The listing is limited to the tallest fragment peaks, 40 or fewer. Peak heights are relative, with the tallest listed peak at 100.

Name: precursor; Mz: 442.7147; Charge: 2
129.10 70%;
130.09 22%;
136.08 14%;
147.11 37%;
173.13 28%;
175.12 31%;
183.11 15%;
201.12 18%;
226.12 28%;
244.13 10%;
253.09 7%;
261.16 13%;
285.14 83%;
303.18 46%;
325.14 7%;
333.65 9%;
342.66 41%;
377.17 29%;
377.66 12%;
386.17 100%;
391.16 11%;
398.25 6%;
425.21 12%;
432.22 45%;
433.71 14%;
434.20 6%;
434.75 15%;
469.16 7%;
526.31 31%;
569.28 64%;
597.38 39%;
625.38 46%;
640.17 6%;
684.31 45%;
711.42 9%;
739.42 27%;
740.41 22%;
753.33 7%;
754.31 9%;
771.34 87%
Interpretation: LSDHEQR
Est. probability: 99%
Modified residues: none; Calculated mass: 883.4148 Da; Error: +0.1 ppm; Bond coverage: 6 of 6; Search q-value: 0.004; Neutral mass: 883.415 Da; Termini: one end was not made by the enzyme
Assignments: a2 173.13, y1 175.12, b2-18 183.11, b2 201.12, internal-DH 253.09, y4(2+) 285.14, y2 303.18, y5-18(2+) 333.65, y5(2+) 342.66, y6-18(2+) 377.17, y6(2+) 386.17, y3 432.22, precursor-18(2+) 433.71, precursor-17(2+) 434.20, y4 569.28, y5 684.31, y6-18 753.33, y6-17 754.31, y6 771.34

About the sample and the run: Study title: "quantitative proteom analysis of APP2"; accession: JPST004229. The sample derives from Arabidopsis thaliana. Digestion was done with trypsin. Measured on Orbitrap Exploris 480 (HCD).